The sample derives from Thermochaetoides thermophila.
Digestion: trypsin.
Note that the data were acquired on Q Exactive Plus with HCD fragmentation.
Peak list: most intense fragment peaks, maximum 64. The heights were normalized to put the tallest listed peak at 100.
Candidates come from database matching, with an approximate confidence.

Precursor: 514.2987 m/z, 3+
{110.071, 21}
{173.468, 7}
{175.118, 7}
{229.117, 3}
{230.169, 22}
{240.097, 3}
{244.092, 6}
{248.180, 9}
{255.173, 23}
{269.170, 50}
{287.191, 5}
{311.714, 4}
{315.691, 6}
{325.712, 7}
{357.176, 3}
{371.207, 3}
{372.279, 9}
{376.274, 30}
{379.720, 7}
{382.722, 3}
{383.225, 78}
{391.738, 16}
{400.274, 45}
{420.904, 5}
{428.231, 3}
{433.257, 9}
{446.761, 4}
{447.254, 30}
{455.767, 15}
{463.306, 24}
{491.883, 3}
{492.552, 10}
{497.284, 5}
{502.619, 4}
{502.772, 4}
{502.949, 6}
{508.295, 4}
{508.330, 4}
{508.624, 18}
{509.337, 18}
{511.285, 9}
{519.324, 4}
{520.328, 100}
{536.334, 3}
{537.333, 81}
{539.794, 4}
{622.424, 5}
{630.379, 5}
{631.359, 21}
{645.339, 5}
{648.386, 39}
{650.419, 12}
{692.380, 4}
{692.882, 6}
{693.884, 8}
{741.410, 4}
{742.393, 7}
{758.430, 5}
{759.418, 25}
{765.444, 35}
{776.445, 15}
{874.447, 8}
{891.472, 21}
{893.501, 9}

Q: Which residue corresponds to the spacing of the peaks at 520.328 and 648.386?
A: The two peaks differ by 128.058; this matches glutamine (Q), residue mass 128.059.

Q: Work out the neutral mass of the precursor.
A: Neutral mass = 3 × (m/z − 1.00728) = 1539.874 Da.

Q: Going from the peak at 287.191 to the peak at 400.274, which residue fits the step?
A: Gap 113.083: leucine or isoleucine (L/I), residue mass 113.084.

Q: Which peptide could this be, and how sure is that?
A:
1. [TMT6plex]-GLHLDQQGSK[TMT6plex]: secure, 99%

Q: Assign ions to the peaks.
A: [(376.274, "y1"), (463.306, "y2"), (520.328, "y3"), (648.386, "y4"), (776.445, "y5"), (891.472, "y6"), (287.191, "b1"), (400.274, "b2"), (537.333, "b3"), (269.170, "b3^2+"), (650.419, "b4"), (325.712, "b4^2+"), (765.444, "b5"), (383.225, "b5^2+"), (893.501, "b6"), (447.254, "b6^2+"), (511.285, "b7^2+"), (539.794, "b8^2+"), (630.379, "y4-H2O"), (631.359, "y4-NH3"), (315.691, "y4-H2O^2+"), (758.430, "y5-H2O"), (759.418, "y5-NH3"), (379.720, "y5-H2O^2+"), (874.447, "y6-NH3"), (519.324, "b3-H2O"), (372.279, "a2"), (509.337, "a3"), (622.424, "a4"), (508.295, "p-H2O^3+"), (508.624, "p-NH3^3+"), (229.117, "int LD"), (244.092, "int DQ"), (357.176, "int LDQ"), (110.071, "imm H"), (230.169, "intact tag")]